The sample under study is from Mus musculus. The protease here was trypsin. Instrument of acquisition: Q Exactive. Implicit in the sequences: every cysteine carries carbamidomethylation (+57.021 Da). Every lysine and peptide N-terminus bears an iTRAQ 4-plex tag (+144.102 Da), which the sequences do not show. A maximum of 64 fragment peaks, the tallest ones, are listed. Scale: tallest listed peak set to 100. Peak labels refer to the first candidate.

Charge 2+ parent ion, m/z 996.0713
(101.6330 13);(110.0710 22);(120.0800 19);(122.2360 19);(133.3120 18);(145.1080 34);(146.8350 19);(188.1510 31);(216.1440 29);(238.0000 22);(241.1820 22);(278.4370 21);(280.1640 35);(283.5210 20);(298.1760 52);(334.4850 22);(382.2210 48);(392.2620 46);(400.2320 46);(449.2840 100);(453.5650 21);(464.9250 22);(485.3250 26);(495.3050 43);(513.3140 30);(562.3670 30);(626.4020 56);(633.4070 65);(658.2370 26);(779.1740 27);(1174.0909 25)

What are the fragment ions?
{"y2 +TK": 392.26, "y3 +G": 449.28, "y4 +I": 562.37, "y5 +A": 633.41, "b1 +A": 216.14, "b3 +PS": 400.23, "b4 +I": 513.31, "b5 +I": 626.40, "b3-18": 382.22, "b4-18": 495.31, "a1": 188.15, "PSI-18 internal": 280.16, "PSI internal": 298.18, "imm. F": 120.08, "cleaved tag": 145.11}

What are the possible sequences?
APSIIFIDELDAIGTK (prob. 99%)